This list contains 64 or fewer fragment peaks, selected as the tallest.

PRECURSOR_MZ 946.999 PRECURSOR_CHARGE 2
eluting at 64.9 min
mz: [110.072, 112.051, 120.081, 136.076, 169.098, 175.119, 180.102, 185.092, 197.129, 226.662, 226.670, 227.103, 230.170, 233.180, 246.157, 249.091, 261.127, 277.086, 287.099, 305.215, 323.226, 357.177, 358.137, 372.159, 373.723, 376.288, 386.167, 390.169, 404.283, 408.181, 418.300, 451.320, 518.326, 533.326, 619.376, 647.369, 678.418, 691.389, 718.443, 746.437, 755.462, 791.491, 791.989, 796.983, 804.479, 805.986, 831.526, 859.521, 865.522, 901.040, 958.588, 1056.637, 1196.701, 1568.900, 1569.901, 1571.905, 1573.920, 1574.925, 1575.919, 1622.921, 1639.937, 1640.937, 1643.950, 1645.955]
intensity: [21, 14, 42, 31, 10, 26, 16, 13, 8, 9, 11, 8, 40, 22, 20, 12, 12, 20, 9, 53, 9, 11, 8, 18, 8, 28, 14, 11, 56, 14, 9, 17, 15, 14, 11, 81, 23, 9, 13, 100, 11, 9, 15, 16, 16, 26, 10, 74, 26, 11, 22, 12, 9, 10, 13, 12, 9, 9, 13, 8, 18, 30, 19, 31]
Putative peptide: [+304.2071]-VNEVIVGNDQLM[+15.9949]EI [firm]
Chemical formula: C75[13C]7H138N18[15N]2O28S
Theoretical neutral mass: 1891.9886 Da
Bond coverage: 7 of 13
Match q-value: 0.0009
From protein: Translation initiation factor eIF2B subunit gamma (EIF2B3, Q9NR50)
Location: 439-452
Order not fixed by the main ion series: G7-L11, M12-I14
Fragment matches:
int. GND	287.10
cleaved tag	305.22
int. DQL	357.18
int. NDQ	358.14
a1+	376.29
int. VGND	386.17
y3-H2O+	390.17
b1+	404.28
y3+	408.18
b2+	518.33
a3+	619.38
b3+	647.37
a4+	718.44
b4+	746.44
a5+	831.53
b5+	859.52
b6+	958.59

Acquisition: The biological source of the sample is Homo sapiens. The sample: strain: LNCaP; material: nuclear lysate. Digestion protease: trypsin. These are HCD spectra acquired on Orbitrap Exploris 480.